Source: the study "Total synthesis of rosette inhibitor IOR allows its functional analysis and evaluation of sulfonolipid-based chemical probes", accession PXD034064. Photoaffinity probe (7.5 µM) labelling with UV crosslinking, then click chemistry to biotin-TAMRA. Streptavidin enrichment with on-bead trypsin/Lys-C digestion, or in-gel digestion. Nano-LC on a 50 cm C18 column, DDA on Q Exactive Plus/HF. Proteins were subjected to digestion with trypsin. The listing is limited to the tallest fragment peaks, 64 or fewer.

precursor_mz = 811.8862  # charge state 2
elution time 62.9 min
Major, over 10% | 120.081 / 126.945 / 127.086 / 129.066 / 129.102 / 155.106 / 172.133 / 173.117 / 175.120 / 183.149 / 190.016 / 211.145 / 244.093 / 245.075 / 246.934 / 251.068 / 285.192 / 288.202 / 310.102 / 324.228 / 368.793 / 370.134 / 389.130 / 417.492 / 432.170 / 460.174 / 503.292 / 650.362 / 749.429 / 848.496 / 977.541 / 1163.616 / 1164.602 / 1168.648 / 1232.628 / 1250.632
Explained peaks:
175.12  y1
288.20  y2
503.29  y4
650.36  y5
749.43  y6
848.50  y7
977.54  y8
1163.62  y10
1250.63  y11
129.07  b2
244.09  b3
460.17  b5
1232.63  y11-H2O
432.17  a5
245.08  int. DE
389.13  int. GDES
120.08  Imm-F
Match: AGDESGEEVVFSQLR (prob. 0.99)
Modified residues: none | Formula: C68H107N19O27 | Calculated mass: 1621.7584 Da | Explained intensity: 62% | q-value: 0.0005 | Species: Salpingoeca rosetta | Stretches of unproven order: A1-G2, G6-E7, S12-Q13